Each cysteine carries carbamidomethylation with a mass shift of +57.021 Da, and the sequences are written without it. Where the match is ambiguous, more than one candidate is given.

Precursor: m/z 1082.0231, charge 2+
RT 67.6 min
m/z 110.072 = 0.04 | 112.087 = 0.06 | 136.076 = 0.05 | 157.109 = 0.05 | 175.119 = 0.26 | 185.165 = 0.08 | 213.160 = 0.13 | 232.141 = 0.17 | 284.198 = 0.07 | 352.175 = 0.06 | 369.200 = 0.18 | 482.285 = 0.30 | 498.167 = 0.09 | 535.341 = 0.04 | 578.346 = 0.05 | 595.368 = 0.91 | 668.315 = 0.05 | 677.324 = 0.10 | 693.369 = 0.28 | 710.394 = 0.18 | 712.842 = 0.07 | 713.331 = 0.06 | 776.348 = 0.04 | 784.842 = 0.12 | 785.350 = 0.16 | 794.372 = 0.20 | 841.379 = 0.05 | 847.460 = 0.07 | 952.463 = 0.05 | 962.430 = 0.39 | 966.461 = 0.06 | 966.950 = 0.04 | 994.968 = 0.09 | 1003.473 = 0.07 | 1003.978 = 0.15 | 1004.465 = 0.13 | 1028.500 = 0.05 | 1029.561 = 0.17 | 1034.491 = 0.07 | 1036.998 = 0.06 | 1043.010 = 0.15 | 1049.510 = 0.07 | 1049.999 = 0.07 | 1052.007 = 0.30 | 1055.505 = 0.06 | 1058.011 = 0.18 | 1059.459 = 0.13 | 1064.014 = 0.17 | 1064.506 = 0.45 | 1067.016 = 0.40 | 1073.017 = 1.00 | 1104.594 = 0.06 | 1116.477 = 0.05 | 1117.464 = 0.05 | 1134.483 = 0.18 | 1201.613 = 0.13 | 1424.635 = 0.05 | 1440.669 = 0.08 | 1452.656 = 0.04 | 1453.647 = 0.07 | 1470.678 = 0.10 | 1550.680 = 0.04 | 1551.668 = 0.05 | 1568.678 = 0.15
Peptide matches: unassigned

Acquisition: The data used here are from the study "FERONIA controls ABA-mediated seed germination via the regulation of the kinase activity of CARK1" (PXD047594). The sample analysed here came from Arabidopsis thaliana. Sample details: material: immunoprecipitated protein; extract: immunoprecipitation, tryptic digest. The digesting enzyme was trypsin. Fragmentation by HCD; spectra measured on Q Exactive HF.